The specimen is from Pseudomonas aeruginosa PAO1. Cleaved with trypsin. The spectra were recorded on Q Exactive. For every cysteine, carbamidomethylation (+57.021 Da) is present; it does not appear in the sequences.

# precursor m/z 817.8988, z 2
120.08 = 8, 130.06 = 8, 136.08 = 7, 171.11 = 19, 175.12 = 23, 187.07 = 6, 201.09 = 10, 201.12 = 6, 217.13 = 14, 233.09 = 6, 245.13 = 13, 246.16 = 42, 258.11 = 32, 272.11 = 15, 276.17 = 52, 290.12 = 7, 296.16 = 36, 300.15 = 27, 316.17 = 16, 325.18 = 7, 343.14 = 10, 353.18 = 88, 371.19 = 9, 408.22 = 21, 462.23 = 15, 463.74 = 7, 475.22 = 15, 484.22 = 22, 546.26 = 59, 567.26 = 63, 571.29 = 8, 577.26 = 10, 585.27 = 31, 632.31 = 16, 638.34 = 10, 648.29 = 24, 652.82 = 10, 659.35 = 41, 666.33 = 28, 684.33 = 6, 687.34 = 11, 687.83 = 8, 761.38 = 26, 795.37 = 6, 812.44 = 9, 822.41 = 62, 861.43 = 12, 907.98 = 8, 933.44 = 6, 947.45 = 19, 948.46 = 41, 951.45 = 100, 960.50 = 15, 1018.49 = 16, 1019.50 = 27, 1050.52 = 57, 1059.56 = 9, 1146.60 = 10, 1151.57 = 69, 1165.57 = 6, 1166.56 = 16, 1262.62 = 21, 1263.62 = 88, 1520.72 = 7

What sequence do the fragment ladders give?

Precursor neutral mass is 1633.783 Da (m/z 817.8988, charge state 2+).

y ions, from the C-terminus, starting at water plus a proton (19.018):
y1 175.12: +156.10 = R
y2 246.16: +71.04 = A
y4 475.22: +229.06 = maybe D + N; order not shown
y5 546.26: +71.04 = A
y6 659.35: +113.09 = L/I
y7 822.41: +163.06 = Y
y8 951.45: +129.04 = E
y9 1050.52: +99.07 = V
y10 1151.57: +101.05 = T
Remaining mass between the last y ion and MH+: 483.22 = a stretch that the mass alone does not identify

b series read N-terminus first; origin at a proton (1.007):
b? 296.16: +295.15 = a stretch that the mass alone does not identify
b? 353.18: +57.02 = G
b? 484.22: +131.04 = M
b? 585.27: +101.05 = T
b? 684.33: +99.06 = V

Result: [gap 295.15]GMTVEYLA[gap 229.06]AR, incomplete where a mass is shown. Mass does not tell L from I, so L stands for either.

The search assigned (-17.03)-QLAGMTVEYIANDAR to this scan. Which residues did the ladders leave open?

- (-17.03)-QLA: calculated 295.153, observed 295.15
- ND: calculated 229.070, observed 229.06
Peptide mass: 1633.777 Da (calculated).

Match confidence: near certain
Assigned peaks:
136.08 → imm. Y
175.12 → y1
187.07 → int. DA
201.12 → int. TV
233.09 → int. MT
246.16 → y2
272.11 → int. GMT-H2O
290.12 → int. GMT
296.16 → b3
325.18 → a4
353.18 → b4
462.23 → int. YIAN
475.22 → y4
484.22 → b5
546.26 → y5
567.26 → b6-H2O
585.27 → b6
659.35 → y6
666.33 → b7-H2O
684.33 → b7
795.37 → b8-H2O
822.41 → y7
933.44 → y8-H2O
951.45 → y8
1050.52 → y9
1151.57 → y10
Probable second peptide in the scan: LLREYHNTNYSVVDTDLIER/3 at m/z 817.41, with b6 812.44, y7 861.43, y8 960.50, y9 1059.56, y10 1146.60